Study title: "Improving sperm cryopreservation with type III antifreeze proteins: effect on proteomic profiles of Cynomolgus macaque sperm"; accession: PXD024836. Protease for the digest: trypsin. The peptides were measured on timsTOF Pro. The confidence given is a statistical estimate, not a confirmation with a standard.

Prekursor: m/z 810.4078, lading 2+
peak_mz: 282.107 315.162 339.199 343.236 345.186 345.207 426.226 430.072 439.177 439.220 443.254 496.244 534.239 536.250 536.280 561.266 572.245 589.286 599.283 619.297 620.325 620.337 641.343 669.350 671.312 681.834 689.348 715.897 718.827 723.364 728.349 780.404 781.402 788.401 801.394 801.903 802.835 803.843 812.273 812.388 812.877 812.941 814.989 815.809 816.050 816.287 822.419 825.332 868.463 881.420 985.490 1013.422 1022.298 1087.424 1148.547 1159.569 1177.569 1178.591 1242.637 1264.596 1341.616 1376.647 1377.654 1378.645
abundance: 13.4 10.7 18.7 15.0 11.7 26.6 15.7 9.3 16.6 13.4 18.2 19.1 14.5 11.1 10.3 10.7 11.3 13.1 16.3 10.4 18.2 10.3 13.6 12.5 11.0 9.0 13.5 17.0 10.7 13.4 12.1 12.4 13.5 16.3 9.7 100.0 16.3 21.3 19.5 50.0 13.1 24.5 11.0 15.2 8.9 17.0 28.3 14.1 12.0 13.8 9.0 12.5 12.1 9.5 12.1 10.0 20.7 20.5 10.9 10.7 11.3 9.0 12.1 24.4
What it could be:
#1 KLNSPEETTFQTPK	0.99
Mods: none
Precursor error: -11.8 ppm
Share of listed intensity explained: 38%
Bond coverage: 8 of 13
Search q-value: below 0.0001
Observed mass: 1618.801 Da
Residues the ladder does not order: K1-L2, P5-E6, F10-Q11, P13-K14
Marked peaks: y3 = 345.207 | y5 = 620.337 | y7 = 822.419 | y10 = 1177.569 | y10^2 = 589.286 | y11 = 1264.596 | y12 = 1378.645 | b4 = 443.254 | b6 = 669.350 | b12 = 1376.647 | y10-18 = 1159.569 | b3-17 = 339.199 | b4-17 = 426.226 | b7-18 = 780.404 | b8-18 = 881.420 | b13-18^2 = 728.349 | p-18^2 = 801.394 | p-17^2 = 801.903 | int LNS = 315.162 | b12 iso1 = 1377.654